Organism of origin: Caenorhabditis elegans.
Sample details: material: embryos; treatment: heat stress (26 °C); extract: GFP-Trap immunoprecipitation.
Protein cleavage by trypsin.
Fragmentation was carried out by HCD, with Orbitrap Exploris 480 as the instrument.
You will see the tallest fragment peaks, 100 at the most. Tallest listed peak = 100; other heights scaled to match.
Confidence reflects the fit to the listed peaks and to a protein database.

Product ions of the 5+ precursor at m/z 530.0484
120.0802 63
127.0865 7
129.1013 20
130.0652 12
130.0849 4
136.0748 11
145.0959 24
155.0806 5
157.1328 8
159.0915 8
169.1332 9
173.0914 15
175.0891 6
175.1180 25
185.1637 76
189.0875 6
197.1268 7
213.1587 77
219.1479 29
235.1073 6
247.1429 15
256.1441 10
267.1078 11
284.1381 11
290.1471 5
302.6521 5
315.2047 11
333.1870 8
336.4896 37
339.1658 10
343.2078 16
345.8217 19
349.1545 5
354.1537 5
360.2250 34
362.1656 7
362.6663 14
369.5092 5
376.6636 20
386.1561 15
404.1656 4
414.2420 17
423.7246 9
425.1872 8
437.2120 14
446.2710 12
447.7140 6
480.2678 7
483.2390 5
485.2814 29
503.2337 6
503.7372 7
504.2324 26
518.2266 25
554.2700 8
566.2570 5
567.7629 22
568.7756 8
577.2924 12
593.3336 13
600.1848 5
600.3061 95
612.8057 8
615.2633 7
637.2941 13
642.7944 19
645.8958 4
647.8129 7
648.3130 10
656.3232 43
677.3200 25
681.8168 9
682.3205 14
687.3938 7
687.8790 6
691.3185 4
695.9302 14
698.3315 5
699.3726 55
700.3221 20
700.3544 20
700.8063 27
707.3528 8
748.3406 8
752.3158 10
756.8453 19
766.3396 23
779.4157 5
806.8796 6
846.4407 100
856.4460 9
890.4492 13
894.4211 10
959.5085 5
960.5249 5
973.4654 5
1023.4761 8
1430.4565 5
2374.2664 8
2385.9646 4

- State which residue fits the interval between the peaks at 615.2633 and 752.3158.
  The gap is 137.0525, which matches histidine (H), residue mass 137.0589.

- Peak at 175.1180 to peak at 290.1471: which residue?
  Observed difference: 115.0291. Matching residue: aspartate (D). Residue mass: 115.0269.

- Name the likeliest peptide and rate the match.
  HEHPNHPWVIDFNEKEAEFDR
How sure: 0.99
Other candidates: nothing close

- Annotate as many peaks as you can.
  imm. F at 120.0802, y(1)+ at 175.1180, b(8)++ at 518.2266, y(6)+ at 766.3396, b(9)++ at 567.7629, y(11)++ at 700.3221, b(6)++ at 376.6636, b(8)+++ at 345.8217, y(10)++ at 642.7944, y(12)++ at 756.8453, b(3)-H2O+ at 386.1561, y(3)+ at 437.2120, b(11)++ 13C at 682.3205, y(5)+ at 637.2941, b(2)+ at 267.1078, b(6)+ at 752.3158, y(7)+ at 894.4211, b(11)++ at 681.8168, imm. W at 159.0915, y(18)+++ at 748.3406, b(7)++ at 425.1872, y(8)+ at 1023.4761, y(8)-NH3++ at 503.7372, b(5)+ at 615.2633, y(8)-H2O++ at 503.2337, y(7)++ at 447.7140, y(2)+ at 290.1471, y(4)+ at 566.2570, b(3)+ at 404.1656

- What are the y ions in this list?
  y1, y2, y3, y4, y5, y6, y7, y8, y10, y11, y12 and y18.

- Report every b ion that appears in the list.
  b2, b3, b5, b6, b7, b8, b9 and b11.

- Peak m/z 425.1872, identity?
  The annotation at m/z 425.1872 is b(7)++, which stands for the first 7 residues (HEHPNHP), charge 2+.

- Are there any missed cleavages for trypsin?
  missed=1; after K15.